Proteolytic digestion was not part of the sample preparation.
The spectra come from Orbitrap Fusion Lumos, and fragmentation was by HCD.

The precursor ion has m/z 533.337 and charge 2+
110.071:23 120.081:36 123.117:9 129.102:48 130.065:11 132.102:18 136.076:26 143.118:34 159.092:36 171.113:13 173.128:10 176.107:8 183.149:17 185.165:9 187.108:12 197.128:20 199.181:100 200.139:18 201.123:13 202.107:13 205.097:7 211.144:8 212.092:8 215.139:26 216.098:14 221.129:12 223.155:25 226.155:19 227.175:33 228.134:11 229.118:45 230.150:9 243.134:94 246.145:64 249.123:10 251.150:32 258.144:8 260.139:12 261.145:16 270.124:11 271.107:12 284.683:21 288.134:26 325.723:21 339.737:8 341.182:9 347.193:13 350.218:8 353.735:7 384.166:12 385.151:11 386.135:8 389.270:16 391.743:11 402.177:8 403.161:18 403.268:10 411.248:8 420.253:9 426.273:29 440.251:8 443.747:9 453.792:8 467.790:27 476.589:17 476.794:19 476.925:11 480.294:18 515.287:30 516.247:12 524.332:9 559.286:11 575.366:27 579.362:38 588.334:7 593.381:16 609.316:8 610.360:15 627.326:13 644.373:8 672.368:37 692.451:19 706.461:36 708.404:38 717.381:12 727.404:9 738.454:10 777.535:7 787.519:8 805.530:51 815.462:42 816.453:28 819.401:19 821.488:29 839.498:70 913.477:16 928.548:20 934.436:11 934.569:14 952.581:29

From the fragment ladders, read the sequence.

With a charge of 2+, the precursor at m/z 533.337 amounts to 1064.659 Da as a neutral molecule.

The y-ion series, read from the C-terminus, with a start of 19.018 (water plus a proton):
y1 132.102: +113.084 = L/I
y2 261.145: +129.043 = E
y(n) 610.360: +349.215 = an unassigned stretch
y(n) 738.454: +128.094 = K
y(n) 839.498: +101.044 = T
y(n) 952.581: +113.083 = L/I
Interval from the last y ion to the full peptide (MH+): 113.09 = L/I

b series from the N-terminal end, starting value H+ (1.007):
b2 227.175: +226.168 = a gap consistent with L/I + L/I
b(n) 593.381: +366.206 = an unassigned stretch
b(n) 706.461: +113.080 = L/I
b(n) 805.530: +99.069 = V
b(n) 934.569: +129.039 = E
End of the b ladder to MH+ - H2O: 113.09 = L/I

The complement of y 610.360 lies 137.07 from b 593.381: H

Peptide matched to the spectrum: ILTKHLVEL, computed mass 1064.659 Da. The mass differences alone cannot distinguish L from I.

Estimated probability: 0.99
Marked peaks:
ion	m/z
y1	132.102
y2	261.145
y5	610.360
y6	738.454
y7	839.498
y7++	420.253
y8	952.581
y8++	476.794
b2	227.175
b5	593.381
b6	706.461
b6++	353.735
b7	805.530
b7++	403.268
b8	934.569
b8++	467.790
y2-H2O	243.134
y7-H2O	821.488
y7-H2O++	411.248
b5-H2O	575.366
b7-H2O	787.519
a2	199.181
a7	777.535
precursor-H2O++	524.332
internal HLV	350.218
internal LTKH	480.294
imm H	110.071